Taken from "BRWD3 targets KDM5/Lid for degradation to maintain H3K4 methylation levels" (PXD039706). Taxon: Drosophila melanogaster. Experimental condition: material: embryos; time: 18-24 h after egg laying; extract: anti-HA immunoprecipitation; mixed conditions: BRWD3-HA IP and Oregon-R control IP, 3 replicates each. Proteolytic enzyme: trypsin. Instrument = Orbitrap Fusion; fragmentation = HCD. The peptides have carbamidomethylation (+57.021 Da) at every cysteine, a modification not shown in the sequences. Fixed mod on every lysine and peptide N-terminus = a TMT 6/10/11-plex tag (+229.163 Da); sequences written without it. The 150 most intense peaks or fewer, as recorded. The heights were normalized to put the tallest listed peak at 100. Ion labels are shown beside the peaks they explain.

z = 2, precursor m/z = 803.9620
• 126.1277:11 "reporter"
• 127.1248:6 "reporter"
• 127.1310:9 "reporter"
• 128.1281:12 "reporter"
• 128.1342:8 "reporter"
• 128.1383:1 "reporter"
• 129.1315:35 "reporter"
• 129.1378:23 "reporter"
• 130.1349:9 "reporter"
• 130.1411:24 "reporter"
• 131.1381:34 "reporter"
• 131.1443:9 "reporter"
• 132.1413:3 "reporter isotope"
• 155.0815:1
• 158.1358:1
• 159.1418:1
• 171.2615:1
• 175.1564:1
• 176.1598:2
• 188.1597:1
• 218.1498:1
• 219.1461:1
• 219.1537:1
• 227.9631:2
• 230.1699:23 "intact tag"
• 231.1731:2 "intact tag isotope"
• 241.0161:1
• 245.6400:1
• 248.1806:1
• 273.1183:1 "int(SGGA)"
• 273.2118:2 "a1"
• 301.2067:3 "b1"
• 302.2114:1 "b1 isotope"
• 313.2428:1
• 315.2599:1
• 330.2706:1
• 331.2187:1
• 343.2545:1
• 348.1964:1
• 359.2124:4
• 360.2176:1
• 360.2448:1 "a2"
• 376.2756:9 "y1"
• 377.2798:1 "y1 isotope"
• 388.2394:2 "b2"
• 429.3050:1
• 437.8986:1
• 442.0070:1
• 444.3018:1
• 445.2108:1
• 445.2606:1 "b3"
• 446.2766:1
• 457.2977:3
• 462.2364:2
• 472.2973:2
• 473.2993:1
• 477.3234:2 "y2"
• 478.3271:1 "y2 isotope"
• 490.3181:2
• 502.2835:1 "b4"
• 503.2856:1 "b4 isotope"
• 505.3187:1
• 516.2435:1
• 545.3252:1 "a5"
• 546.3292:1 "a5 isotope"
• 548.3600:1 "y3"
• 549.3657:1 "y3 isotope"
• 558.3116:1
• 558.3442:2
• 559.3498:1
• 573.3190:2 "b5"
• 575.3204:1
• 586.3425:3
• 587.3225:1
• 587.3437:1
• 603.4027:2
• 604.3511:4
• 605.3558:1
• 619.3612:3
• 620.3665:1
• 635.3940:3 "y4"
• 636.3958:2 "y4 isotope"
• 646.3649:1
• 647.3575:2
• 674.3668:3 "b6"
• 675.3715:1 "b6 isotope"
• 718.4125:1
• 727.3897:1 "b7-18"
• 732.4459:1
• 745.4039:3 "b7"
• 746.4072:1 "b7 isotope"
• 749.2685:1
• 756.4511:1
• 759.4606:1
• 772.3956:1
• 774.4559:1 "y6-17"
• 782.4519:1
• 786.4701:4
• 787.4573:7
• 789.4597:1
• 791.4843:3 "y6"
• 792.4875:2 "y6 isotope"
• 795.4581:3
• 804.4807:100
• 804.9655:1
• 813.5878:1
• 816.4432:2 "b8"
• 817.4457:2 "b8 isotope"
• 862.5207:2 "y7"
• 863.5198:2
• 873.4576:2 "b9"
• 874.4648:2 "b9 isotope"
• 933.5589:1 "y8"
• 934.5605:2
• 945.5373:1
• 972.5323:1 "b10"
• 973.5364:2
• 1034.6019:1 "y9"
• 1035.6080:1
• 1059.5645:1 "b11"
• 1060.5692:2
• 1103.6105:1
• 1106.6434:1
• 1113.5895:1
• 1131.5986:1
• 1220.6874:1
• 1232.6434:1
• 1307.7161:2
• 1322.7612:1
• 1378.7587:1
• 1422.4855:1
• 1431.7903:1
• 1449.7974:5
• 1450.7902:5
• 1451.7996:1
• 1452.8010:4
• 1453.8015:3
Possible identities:
#1 ASGGATAAGVSATK	firm
Mods: only the fixed ones
Molecular formula: C62[13C]8H121N17[15N]2O23
Calculated monoisotopic mass: 1605.9092 Da
Mass error: +0.2 ppm
Share of listed intensity explained: 55%
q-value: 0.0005
Protein match: BcDNA.GH02220 (OXA1L, Q9Y171)
Protein's organism: Drosophila melanogaster
Observed mass: 1605.909 Da
Cleavage: one end was not made by the enzyme